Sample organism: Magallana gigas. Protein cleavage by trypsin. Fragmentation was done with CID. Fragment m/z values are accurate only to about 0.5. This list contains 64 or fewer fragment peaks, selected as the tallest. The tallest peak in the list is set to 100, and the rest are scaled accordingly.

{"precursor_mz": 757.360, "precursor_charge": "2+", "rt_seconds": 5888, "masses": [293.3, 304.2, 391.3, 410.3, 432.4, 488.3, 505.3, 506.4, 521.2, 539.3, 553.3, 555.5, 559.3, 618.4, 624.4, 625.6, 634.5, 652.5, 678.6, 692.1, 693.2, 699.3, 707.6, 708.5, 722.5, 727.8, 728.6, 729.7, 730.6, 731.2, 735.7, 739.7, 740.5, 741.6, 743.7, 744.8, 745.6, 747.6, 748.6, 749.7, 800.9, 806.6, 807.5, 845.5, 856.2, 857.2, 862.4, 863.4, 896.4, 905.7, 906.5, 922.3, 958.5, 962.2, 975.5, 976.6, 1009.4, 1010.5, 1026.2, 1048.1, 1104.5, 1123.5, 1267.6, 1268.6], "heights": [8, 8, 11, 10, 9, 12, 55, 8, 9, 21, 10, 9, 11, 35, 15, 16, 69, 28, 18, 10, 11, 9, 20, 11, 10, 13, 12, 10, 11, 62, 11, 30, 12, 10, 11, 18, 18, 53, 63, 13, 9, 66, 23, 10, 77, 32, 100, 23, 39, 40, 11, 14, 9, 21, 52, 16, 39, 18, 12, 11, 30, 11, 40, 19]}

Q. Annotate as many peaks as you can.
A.
304.2  y2
391.3  y3
410.3  b3
488.3  y8(2+) or y4-NH3
505.3  y4
506.4  y4+i
521.2  b4-H2O
539.3  b4
618.4  y5
624.4  a5
634.5  y10(2+)
652.5  b5
748.6  prec-H2O(2+)
862.4  y7
863.4  y7+i
896.4  b7
958.5  y8-NH3
975.5  y8
976.6  y8+i
1009.4  b8
1010.5  b8+i
1104.5  y9
1123.5  b9
1267.6  y10
1268.6  y10+i

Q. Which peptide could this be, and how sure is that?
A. VFYELDEINSER, probability 99%

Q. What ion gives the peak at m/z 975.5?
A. That's y8 at m/z 975.5, in other words the last 8 residues (LDEINSER), charge 1+.

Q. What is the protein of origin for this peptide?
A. EF-hand calcium-binding domain-containing protein 6 (CGI_10014601, K1PYF0), residues 659 to 670 (not unique: other genes encoding it, 3).

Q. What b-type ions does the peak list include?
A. b3, b4, b5, b7, b8 and b9.

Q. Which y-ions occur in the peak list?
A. y2, y3, y4, y5, y7, y8, y9 and y10.